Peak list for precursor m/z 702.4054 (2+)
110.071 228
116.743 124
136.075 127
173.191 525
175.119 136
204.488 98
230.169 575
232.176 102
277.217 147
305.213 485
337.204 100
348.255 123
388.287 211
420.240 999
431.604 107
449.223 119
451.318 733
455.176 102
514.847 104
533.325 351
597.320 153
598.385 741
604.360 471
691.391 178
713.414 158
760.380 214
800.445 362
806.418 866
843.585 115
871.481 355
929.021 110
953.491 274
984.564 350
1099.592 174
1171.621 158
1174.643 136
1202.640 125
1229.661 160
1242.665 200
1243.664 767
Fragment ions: 420.240 b_1 | 806.418 b_5 | 598.385 y_2 | 451.318 y_1 | 305.213 whole tag | 604.360 b_3 | 800.445 y_4 | 871.481 y_5 | 533.325 b_2 | 984.564 y_6 | 953.491 b_6 | 691.391 b_4 | 713.414 y_3
Interpretation: [TMTpro]-DIASDFK[TMTpro]
Confidence: 0.99
Share of listed intensity explained: 55% | Bond coverage: 6 of 6 | Protein match: Nebulin (Neb, A0A571BF58) | Organism: Mus musculus | Measured neutral mass: 1402.796 Da

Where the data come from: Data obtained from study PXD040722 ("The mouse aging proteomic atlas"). The sample was prepared from Mus musculus. Experimental condition: strain: C57BL/6J; genotype: wild type; mixed in run: ages 6, 15, 24 and 30 months. The digest was prepared with trypsin. Tandem mass spectra were obtained on Orbitrap Fusion Lumos.